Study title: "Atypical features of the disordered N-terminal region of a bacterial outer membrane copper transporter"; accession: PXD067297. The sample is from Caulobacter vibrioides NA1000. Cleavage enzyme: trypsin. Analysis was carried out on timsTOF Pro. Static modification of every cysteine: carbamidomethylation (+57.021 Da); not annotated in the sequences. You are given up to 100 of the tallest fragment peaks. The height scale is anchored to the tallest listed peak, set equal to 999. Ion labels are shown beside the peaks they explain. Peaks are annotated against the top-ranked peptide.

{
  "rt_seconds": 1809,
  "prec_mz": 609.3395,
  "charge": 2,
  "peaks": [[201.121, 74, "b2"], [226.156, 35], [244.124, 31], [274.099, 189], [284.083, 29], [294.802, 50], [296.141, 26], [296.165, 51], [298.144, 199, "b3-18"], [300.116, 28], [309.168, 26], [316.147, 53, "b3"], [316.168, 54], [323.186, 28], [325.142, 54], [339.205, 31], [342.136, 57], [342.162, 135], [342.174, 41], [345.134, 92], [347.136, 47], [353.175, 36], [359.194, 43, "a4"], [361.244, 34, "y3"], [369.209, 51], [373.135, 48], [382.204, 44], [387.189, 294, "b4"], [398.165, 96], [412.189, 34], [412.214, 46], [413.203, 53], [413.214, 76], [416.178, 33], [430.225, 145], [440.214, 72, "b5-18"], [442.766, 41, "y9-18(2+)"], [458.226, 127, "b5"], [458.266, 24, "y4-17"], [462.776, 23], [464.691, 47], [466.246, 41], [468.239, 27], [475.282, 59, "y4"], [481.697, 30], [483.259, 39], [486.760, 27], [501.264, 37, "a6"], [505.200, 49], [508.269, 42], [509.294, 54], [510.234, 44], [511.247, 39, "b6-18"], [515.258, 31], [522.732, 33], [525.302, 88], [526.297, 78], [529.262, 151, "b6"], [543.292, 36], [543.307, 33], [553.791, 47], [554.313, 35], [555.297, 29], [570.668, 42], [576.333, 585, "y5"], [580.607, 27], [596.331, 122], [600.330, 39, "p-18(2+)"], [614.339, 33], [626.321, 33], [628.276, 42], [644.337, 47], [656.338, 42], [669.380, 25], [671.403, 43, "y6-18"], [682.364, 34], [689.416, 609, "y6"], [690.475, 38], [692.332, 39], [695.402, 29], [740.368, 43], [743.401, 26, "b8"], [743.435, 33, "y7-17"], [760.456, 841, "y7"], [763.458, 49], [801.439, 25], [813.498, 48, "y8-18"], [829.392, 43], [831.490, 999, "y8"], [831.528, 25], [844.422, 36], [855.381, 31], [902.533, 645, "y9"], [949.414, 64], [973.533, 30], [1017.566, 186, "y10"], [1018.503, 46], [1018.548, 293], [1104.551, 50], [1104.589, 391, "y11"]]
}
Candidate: LSDAAALTNTLK
Confidence: 99%
PTMs: none; Chemical formula: C52H92N14O19; Calculated monoisotopic mass: 1216.6663 Da; Mass error: -1.5 ppm; Matched intensity: 60%; Protein match: S-layer protein (rsaA, P35828); Measured neutral mass: 1216.664 Da; Termini: one end was not made by the enzyme; Order not shown by the fragments: T10-K12